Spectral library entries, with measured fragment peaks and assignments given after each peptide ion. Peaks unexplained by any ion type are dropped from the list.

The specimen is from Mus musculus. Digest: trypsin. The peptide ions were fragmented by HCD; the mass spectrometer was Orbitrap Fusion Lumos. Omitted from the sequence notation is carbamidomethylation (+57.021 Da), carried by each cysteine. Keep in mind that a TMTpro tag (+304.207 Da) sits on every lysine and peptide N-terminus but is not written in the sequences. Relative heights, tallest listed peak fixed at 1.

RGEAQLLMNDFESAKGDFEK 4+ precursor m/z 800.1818
120.0805 0.371 <immonium F>
305.2142 0.756 <whole tag>
423.7403 0.255 <b5^2>
451.3203 1.000 <y1>
480.2830 0.707 <b6^2>
536.8259 0.691 <b7^2>
580.3619 0.376 <y2>
602.3417 0.352 <b8^2>
716.8831 0.924 <b10^2>
727.4367 0.353 <y3>
745.4246 0.428 <y8^2>
809.9527 0.267 <y9^2>
846.4892 0.537 <b5>
854.9355 0.422 <b12^2>
899.4768 0.666 <y5>
1072.6493 0.291 <b7>
Assignment confidence: 0.99

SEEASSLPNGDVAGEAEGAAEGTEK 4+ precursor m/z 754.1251
102.0550 0.129 <immonium E>
187.0714 0.076 <internal GE>
201.0870 0.198 <internal EA>
212.1030 0.154 <internal PN>
258.1086 0.203 <internal AGE>
269.1248 0.068 <internal PNG>
281.6799 0.074 <y2-H2O^2>
305.2146 0.074 <whole tag>
329.1457 0.072 <internal AGEA>
360.7143 0.082 <y4-H2O^2>
384.1514 0.459 <internal PNGD>
392.2465 0.077 <b1>
451.3199 0.747 <y1>
483.2200 0.142 <internal PNGDV>
521.2894 0.205 <b2>
554.2577 0.144 <internal PNGDVA>
562.3514 0.090 <y2-H2O>
580.3629 0.462 <y2>
650.3323 0.720 <b3>
681.4097 0.278 <y3>
720.4236 0.174 <y4-H2O>
721.3679 0.336 <b4>
738.4324 0.731 <y4>
790.3908 0.220 <b5-H2O>
808.4016 0.267 <b5>
849.4670 0.138 <y5-H2O>
867.4772 0.252 <y5>
877.4230 1.000 <b6-H2O>
895.4340 0.701 <b6>
920.5038 0.088 <y6-H2O>
938.5118 0.216 <y6>
980.5211 0.119 <a7>
990.5067 0.444 <b7-H2O>
1003.4876 0.083 <y18^2>
1008.5174 0.584 <b7>
1048.5582 0.075 <y8-H2O>
1066.5687 0.107 <y8>
1195.6117 0.060 <y9>
1266.6522 0.052 <y10>
Assignment confidence: 0.99

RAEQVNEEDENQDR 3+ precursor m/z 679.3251
158.0923 0.099 <y1-NH3>
175.1189 1.000 <y1>
331.2001 0.268 <b3^2>
444.7638 0.116 <b5^2>
501.7819 0.099 <b6^2>
515.3239 0.102 <b2-NH3>
532.2473 0.147 <y4>
630.8246 0.133 <b8^2>
643.2761 0.125 <y5-H2O>
644.3643 0.104 <b3-NH3>
661.2886 0.453 <y5>
673.6511 0.144 <p-NH3^3>
688.3414 0.440 <b9^2>
772.4241 0.236 <b4-NH3>
776.3118 0.216 <y6>
809.8837 0.166 <b11^2>
905.3579 0.177 <y7>
1148.4384 0.198 <y9>
Assignment confidence: 0.98